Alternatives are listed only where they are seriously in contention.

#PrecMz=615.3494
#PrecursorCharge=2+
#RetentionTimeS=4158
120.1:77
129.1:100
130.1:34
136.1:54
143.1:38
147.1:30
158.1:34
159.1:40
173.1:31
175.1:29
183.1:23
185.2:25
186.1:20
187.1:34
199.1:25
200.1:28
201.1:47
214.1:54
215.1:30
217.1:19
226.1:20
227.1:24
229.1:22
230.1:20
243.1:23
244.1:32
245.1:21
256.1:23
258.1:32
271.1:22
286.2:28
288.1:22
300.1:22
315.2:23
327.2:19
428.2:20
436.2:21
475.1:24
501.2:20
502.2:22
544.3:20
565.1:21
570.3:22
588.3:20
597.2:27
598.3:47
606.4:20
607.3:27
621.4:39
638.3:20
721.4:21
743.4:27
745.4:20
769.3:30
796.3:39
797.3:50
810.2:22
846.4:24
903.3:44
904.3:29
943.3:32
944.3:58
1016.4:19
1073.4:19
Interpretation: AAD(cam)IGFLIGAPK
Estimated probability: 65%
Other candidates: none in contention
Observed mass: 1228.684 Da
Peak assignments:
- 120.1: imm(F)
- 129.1: y(1)-H2O+
- 143.1: b(2)+
- 147.1: y(1)+
- 226.1: y(2)-H2O+
- 227.1: y(2)-NH3+
- 244.1: y(2)+
- 315.2: y(3)+ or b(3)+
- 428.2: b(4)+
- 544.3: y(10)++
- 598.3: y(6)+
- 606.4: parent-H2O++
- 745.4: b(7)+ or y(7)+

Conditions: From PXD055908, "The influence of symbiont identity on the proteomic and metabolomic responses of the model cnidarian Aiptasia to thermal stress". Taxonomy: Exaiptasia diaphana. Conditions of this sample: material: host tissue fraction (symbionts removed). Digestion of the proteins employed trypsin. Acquisition details: instrument Orbitrap Fusion Lumos, fragmentation HCD. MS2 resolution: low (0.5 m/z tolerance).